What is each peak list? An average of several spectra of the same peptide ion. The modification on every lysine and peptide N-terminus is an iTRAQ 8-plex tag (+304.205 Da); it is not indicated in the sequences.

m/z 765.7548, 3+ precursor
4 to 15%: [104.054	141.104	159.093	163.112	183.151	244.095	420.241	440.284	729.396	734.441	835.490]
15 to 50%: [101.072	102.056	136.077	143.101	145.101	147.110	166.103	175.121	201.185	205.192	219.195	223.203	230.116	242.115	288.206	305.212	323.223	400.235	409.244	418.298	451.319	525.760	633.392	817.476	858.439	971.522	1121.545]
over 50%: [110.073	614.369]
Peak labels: [(175.121, "y1"), (614.369, "y5"), (729.396, "y6"), (858.439, "y7"), (971.522, "y8"), (418.298, "b1"), (633.392, "b4"), (734.441, "b5"), (835.490, "b6"), (817.476, "b6-H2O"), (101.072, "imm. Q"), (102.056, "imm. E"), (305.212, "whole tag")]
Hits: {"IGSATTFTQLIEDPITQR": 0.99}
PTMs: only the fixed ones
Formula: C94[13C]7H167N26[15N]O33
Calculated monoisotopic mass: 2294.2425 Da
Intensity explained: 38%
Backbone bonds with an ion: 9 of 17
Source protein: Putative xanthine dehydrogenase FAD-binding subunit XdhB (xdhB, Q46800)
Protein positions: 71-88
Taxon: Escherichia coli

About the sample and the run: Sample from Escherichia coli. The peptide ions were fragmented by HCD.